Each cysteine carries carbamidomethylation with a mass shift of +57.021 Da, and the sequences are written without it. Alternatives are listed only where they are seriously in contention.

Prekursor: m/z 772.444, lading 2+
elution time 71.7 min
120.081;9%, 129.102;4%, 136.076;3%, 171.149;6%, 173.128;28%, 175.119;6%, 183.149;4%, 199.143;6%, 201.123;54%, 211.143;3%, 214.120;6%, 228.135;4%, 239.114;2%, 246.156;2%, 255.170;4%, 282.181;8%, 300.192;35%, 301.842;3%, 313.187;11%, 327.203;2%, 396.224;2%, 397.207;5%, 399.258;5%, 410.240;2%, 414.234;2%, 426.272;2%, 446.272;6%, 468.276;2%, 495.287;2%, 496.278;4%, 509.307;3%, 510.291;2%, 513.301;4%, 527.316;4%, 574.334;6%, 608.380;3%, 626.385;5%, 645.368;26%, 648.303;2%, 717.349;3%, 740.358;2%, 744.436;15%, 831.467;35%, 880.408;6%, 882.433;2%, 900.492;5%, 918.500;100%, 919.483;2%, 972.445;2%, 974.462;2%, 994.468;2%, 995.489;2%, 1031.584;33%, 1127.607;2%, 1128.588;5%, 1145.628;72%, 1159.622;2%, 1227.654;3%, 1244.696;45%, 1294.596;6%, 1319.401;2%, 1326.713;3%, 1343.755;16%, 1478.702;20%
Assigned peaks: y1 at 175.12, y2 at 246.16, y4 at 446.27, y5 at 574.33, y6 at 645.37, y7 at 744.44, y8 at 831.47, y9 at 918.50, y10 at 1031.58, y11 at 1145.63, y12 at 1244.70, y13 at 1343.76, b2 at 201.12, b3 at 300.19, b4 at 399.26, b5 at 513.30, b6 at 626.39, y9-H2O at 900.49, y11-H2O at 1127.61, b3-H2O at 282.18, b5-NH3 at 496.28, b6-H2O at 608.38, a2 at 173.13, internal VV-CO at 171.15, internal VV at 199.14, internal VN at 214.12, internal NL at 228.14, internal VVN at 313.19, internal VNL at 327.20, internal VNLS at 414.23, internal VVNL at 426.27
Potential peptides:
  TVVVNLSSVAQSLAR (confidence 99%)
Formula: C66H118N20O22
Explained intensity: 82%
Bonds covered: 12 of 14
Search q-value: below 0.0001
Source protein: W2 domain-containing protein (SMACR_06459, A0A8S8ZMJ6)
Measured neutral mass: 1542.873 Da
Stretches of unproven order: T1-V2, S12-L13

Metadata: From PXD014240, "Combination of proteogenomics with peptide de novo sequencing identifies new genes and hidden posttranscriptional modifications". The sample was prepared from Sordaria macrospora. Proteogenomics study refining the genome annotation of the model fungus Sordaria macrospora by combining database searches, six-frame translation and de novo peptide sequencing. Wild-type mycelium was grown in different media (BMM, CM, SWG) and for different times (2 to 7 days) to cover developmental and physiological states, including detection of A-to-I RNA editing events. Recorded for this sample: strain: R19027 (wild type); genotype: wild type; genome: PRJNA391581; material: mycelium; time: 7 days; medium: BMM liquid medium; method: trypsin digestion, pH 8. The peptides result from digestion with trypsin.